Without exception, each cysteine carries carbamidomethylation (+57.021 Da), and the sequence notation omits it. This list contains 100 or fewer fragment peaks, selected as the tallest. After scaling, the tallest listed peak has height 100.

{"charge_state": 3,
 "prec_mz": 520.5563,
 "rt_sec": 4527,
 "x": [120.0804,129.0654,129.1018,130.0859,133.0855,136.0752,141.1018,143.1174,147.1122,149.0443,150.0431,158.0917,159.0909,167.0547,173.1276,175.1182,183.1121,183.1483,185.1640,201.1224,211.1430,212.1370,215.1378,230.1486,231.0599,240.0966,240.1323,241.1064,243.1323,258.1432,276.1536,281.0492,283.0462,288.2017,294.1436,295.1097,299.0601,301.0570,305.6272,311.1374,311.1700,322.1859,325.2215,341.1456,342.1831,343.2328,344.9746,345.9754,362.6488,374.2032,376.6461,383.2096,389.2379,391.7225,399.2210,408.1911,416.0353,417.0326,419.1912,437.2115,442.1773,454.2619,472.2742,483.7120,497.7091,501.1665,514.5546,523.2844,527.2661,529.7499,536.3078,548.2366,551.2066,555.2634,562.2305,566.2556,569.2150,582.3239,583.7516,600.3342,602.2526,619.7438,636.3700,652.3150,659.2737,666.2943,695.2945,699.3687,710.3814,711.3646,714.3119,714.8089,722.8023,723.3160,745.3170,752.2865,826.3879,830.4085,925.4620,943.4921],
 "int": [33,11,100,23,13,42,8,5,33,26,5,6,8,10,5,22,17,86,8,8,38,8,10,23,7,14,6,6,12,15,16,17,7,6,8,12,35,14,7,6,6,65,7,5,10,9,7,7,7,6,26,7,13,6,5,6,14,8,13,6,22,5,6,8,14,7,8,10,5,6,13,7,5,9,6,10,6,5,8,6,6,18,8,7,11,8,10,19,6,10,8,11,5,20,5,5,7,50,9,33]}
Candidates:
- AGTQIENIEEDFR with a calcium ion in place of two protons (+37.947 Da); the site is not settled [weak]
Annotation:
- 175.1182: y1+
- 322.1859: y2+
- 437.2115: y3+
- 566.2556: y4+
- 695.2945: y5+
- 129.0654: b2+
- 752.2865: b7+
- 158.0917: y1-NH3+
- 341.1456: b4-NH3+
- 514.5546: prec-H2O+++
- 120.0804: immonium F

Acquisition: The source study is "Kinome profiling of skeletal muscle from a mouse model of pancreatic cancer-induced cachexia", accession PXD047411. The sample derives from Mus musculus. Protease used: trypsin. Instrument used: Q Exactive HF. Fragmentation used: HCD.